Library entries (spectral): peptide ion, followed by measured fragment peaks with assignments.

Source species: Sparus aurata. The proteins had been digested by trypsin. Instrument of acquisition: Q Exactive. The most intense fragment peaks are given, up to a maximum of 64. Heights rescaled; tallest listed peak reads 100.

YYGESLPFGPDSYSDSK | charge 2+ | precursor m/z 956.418
- 136.075 (61) [Imm-Y]
- 138.054 (6)
- 143.117 (4)
- 144.333 (4)
- 147.112 (11) [y1]
- 159.091 (7)
- 173.128 (6) [SL-CO internal]
- 175.118 (8)
- 187.071 (6) [GE internal]
- 197.127 (4)
- 201.122 (8) [SL internal]
- 213.086 (5) [PD internal]
- 221.091 (7) [YG internal]
- 226.117 (5)
- 234.144 (7) [y2]
- 244.164 (5)
- 256.092 (8) [GES-H2O internal]
- 274.102 (9) [GES internal]
- 275.080 (5)
- 282.885 (5)
- 282.899 (4)
- 299.138 (39) [a2]
- 327.132 (13) [b2]
- 346.173 (12)
- 350.133 (13) [YGE internal]
- 364.184 (6)
- 367.199 (6)
- 384.153 (13) [b3]
- 419.154 (6)
- 436.201 (6) [y4]
- 442.010 (5)
- 485.202 (4)
- 514.228 (8) [PFGPD internal]
- 522.254 (5)
- 550.249 (5)
- 560.315 (5)
- 566.258 (5)
- 581.257 (6) [y5-H2O]
- 599.267 (4) [y5]
- 600.264 (7) [y11(2+)]
- 617.333 (13)
- 650.281 (5)
- 667.308 (5)
- 685.313 (7)
- 686.295 (15) [y6]
- 722.258 (5)
- 736.327 (5)
- 746.315 (5)
- 764.327 (4)
- 844.461 (10)
- 898.373 (17) [y8]
- 937.385 (6) [y9-H2O]
- 966.377 (12)
- 1004.485 (11)
- 1053.453 (5)
- 1102.465 (12) [y10]
- 1174.596 (8)
- 1175.594 (9)
- 1181.510 (10) [y11-H2O]
- 1199.516 (100) [y11]
- 1312.602 (9) [y12]
- 1399.639 (11) [y13]
- 1585.682 (8) [y15]
- 1768.074 (5)
ID confidence: almost certain

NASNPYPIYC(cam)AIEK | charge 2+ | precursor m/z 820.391
- 120.081 (11)
- 129.102 (11) [y1-H2O]
- 136.075 (10) [Imm-Y]
- 141.065 (15)
- 147.113 (6) [y1]
- 158.092 (33) [a2]
- 173.092 (6)
- 173.128 (44)
- 175.119 (15)
- 186.087 (59) [b2]
- 201.123 (30)
- 202.082 (14)
- 233.128 (22)
- 235.466 (6)
- 238.081 (9)
- 255.108 (20) [b3-H2O]
- 256.092 (6) [b3-NH3]
- 261.123 (10)
- 282.876 (7)
- 284.123 (8)
- 303.956 (6)
- 352.124 (10)
- 367.160 (10)
- 369.151 (12) [b4-H2O]
- 374.206 (8) [YPI internal]
- 375.165 (7) [NPY internal]
- 387.162 (8) [b4]
- 395.137 (12) [YC(cam)A internal]
- 460.276 (7) [y4]
- 464.177 (6)
- 499.298 (15)
- 500.204 (6)
- 534.236 (10) [PIYC(cam) internal]
- 587.330 (7)
- 605.273 (14) [PIYC(cam)A internal]
- 612.239 (6)
- 620.306 (15) [y5]
- 628.339 (37)
- 631.328 (7)
- 657.366 (18)
- 772.396 (13)
- 773.396 (18)
- 783.370 (29) [y6]
- 791.404 (17)
- 865.393 (10)
- 872.462 (15)
- 922.439 (13)
- 972.508 (23)
- 973.509 (33)
- 978.473 (8)
- 993.504 (100) [y8]
- 1023.487 (12)
- 1120.577 (15)
- 1156.571 (10) [y9]
- 1181.561 (7)
- 1235.608 (9) [y10-H2O]
- 1238.580 (13)
- 1253.621 (56) [y10]
- 1316.826 (7)
- 1325.620 (18)
- 1367.665 (8) [y11]
- 1438.697 (9)
- 1677.791 (7)
- 1689.693 (8)
ID confidence: almost certain

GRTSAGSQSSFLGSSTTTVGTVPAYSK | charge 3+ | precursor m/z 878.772
- 185.092 (5)
- 201.123 (7)
- 212.103 (11)
- 229.118 (13)
- 234.145 (9) [y2]
- 249.123 (5)
- 249.160 (45)
- 277.154 (41)
- 293.112 (10)
- 313.150 (24)
- 332.160 (6) [PAY internal]
- 333.187 (5)
- 397.207 (8) [y3]
- 406.196 (33)
- 440.181 (5)
- 519.240 (7)
- 519.288 (11)
- 565.298 (74) [y5]
- 573.808 (5)
- 603.242 (20)
- 615.328 (11)
- 632.369 (5)
- 648.281 (6)
- 664.365 (6) [y6]
- 676.776 (7)
- 720.876 (12)
- 729.880 (22)
- 745.352 (5) [b8]
- 763.305 (6)
- 765.402 (10)
- 785.807 (5)
- 822.434 (42) [y8]
- 832.393 (5) [b9]
- 901.412 (5) [b10-H2O]
- 919.426 (7) [b10]
- 921.503 (15) [y9]
- 945.333 (5)
- 948.507 (5)
- 979.386 (14)
- 1022.551 (8) [y10]
- 1049.557 (5)
- 1060.349 (5)
- 1066.489 (15) [b11]
- 1107.718 (6)
- 1108.424 (7)
- 1146.608 (51)
- 1179.572 (13) [b12]
- 1205.341 (7)
- 1205.478 (100)
- 1224.658 (5)
- 1236.593 (5) [b13]
- 1237.594 (7) [b13 13C]
- 1247.659 (12)
- 1311.666 (5) [y13]
- 1312.687 (5)
- 1352.543 (22)
- 1455.726 (8) [y15]
- 1458.748 (22)
- 1481.584 (14)
- 1767.994 (6)
- 2189.227 (4)
- 2224.041 (5)
- 2354.052 (5)
- 2582.726 (5)
ID confidence: almost certain

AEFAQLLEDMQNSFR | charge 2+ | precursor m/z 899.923
- 125.233 (21)
- 133.093 (25)
- 133.635 (22)
- 137.743 (25)
- 161.759 (21)
- 167.902 (27)
- 184.874 (21)
- 191.118 (36)
- 196.440 (26)
- 201.087 (60) [b2]
- 223.820 (27)
- 282.873 (33)
- 300.685 (27)
- 339.564 (24)
- 344.277 (25)
- 348.155 (36) [b3]
- 381.865 (27)
- 388.212 (23)
- 390.822 (22)
- 421.393 (26)
- 426.723 (26)
- 441.984 (32)
- 474.157 (24)
- 478.902 (31)
- 521.858 (26)
- 651.317 (31) [y5]
- 727.725 (25)
- 782.359 (68) [y6]
- 897.386 (79) [y7]
- 1026.427 (100) [y8]
- 1063.531 (30)
- 1064.554 (31)
- 1139.514 (93) [y9]
- 1176.627 (51)
- 1252.599 (79) [y10]
- 1339.269 (31)
- 1432.334 (29)
- 1728.089 (35)
- 1768.079 (35)
ID confidence: almost certain

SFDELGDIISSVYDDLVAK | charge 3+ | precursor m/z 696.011
- 147.112 (24) [y1]
- 159.090 (10)
- 159.111 (16) [y3(2+)]
- 173.127 (16)
- 175.118 (27)
- 183.112 (10)
- 185.163 (11) [LV-CO internal]
- 187.106 (10) [SV internal]
- 196.453 (9)
- 199.179 (10) [II-CO internal]
- 200.138 (16) [y2-H2O]
- 201.122 (34) [y2-NH3]
- 207.111 (83) [a2]
- 213.158 (14) [LV internal]
- 215.137 (16) [EL-CO internal]
- 217.080 (16) [DE-CO internal]
- 218.148 (27) [y2]
- 227.174 (11) [II internal]
- 228.133 (13)
- 235.106 (28) [b2]
- 242.111 (11)
- 243.132 (12) [EL internal]
- 245.075 (27) [DE internal]
- 256.127 (11)
- 282.889 (10)
- 286.137 (22) [LGD internal]
- 303.175 (10)
- 317.216 (12) [y3]
- 344.142 (12) [DDL internal]
- 350.132 (13) [b3]
- 358.158 (12) [DEL internal]
- 394.121 (22) [YDD internal]
- 397.169 (8)
- 415.178 (10) [DELG internal]
- 430.300 (12) [y4]
- 443.212 (9) [DDLV internal]
- 479.175 (21) [b4]
- 507.205 (18) [YDDL internal]
- 530.208 (13)
- 545.327 (17) [y5]
- 547.240 (10)
- 552.309 (9)
- 564.262 (8) [a5]
- 574.244 (10) [b5-H2O]
- 592.256 (10) [b5]
- 606.276 (9)
- 618.281 (11)
- 651.378 (9)
- 660.355 (23) [y6]
- 718.345 (15)
- 746.294 (13) [b7-H2O]
- 764.302 (31) [b7]
- 803.358 (26)
- 823.412 (100) [y7]
- 859.379 (13) [b8-H2O]
- 877.388 (23) [b8]
- 922.486 (23) [y8]
- 984.468 (8)
- 989.494 (13)
- 1009.518 (20) [y9]
- 1060.520 (8)
- 1096.542 (42) [y10]
- 1152.563 (14)
- 1768.048 (9)
ID confidence: almost certain